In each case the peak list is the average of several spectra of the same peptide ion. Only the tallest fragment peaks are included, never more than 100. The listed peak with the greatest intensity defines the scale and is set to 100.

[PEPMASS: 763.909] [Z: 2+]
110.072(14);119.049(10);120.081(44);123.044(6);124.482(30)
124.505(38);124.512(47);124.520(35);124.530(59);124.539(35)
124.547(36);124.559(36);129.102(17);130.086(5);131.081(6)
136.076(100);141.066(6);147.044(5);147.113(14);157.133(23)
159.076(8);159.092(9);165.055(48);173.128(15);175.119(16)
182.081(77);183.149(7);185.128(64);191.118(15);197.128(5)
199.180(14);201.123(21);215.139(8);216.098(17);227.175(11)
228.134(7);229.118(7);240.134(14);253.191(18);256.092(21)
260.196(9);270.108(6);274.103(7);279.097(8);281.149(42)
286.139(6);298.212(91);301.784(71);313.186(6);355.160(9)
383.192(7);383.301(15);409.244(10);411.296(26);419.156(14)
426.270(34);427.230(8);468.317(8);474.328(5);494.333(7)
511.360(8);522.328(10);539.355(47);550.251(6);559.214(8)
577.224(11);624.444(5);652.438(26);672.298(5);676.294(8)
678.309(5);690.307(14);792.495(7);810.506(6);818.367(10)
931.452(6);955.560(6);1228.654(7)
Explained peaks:
Y immonium: 136.08
b3: 298.21
y1: 182.08
b2: 185.13
b5: 539.36
y2: 281.15
int AIIQ: 426.27
b6: 652.44
b4: 411.30
a2: 157.13
int DGT-H2O: 256.09
a4: 383.30
b5-NH3: 522.33
a5: 511.36
int IIQL: 468.32
b8-H2O: 792.50
int DGT: 274.10
b12-H2O: 1228.65
b9-H2O: 955.56
b8: 810.51
a6: 624.44
Likeliest peptide: LAIIQLGTYDGTVY [99%]
Modifications: none
Formula: C71H111N15O22
Calculated monoisotopic mass: 1525.8028 Da
Explained intensity: 41%
Backbone bonds with an ion: 8 of 13
From protein: Constitutive ornithine decarboxylase (speC, P21169)
Location: 277-290

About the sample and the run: The sample analysed here came from Escherichia coli. Fragmentation = HCD.